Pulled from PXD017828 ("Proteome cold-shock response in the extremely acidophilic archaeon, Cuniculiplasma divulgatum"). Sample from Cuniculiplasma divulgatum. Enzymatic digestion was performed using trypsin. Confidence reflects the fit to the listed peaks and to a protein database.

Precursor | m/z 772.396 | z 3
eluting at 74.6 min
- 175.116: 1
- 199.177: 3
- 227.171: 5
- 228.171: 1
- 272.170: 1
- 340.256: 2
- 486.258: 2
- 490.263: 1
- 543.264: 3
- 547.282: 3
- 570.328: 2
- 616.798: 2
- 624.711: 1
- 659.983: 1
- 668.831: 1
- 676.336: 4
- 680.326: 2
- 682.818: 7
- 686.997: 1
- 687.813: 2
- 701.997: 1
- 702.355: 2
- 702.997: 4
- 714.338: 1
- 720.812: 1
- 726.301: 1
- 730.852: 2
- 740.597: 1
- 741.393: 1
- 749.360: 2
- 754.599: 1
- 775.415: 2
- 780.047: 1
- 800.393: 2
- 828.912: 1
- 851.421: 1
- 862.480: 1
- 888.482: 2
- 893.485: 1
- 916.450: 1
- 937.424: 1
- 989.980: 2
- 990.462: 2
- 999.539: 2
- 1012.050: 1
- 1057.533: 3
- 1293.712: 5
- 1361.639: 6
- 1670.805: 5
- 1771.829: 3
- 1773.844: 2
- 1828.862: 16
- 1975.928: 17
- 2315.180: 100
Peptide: LIIFGN(deam)GGSAADAQHIAAEFVGR
Confidence in the match: high, 90%
Other possibilities: none close
Mods: deamidation on N6
Matched intensity: 64%
Backbone bonds with an ion: 9 of 22
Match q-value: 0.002
Protein match: Phosphoheptose isomerase (CPM_1016, A0A1N5UKZ6)
Residues: 42-64
Protein's organism: Cuniculiplasma divulgatum
Observed mass: 2314.166 Da
Identified fragments:
175.116,y1
862.480,y8
999.539,y9
800.393,y16²⁺
828.912,y17²⁺
1771.829,y18
1828.862,y19
1975.928,y20
227.171,b2
340.256,b3
199.177,a2
2315.180,prec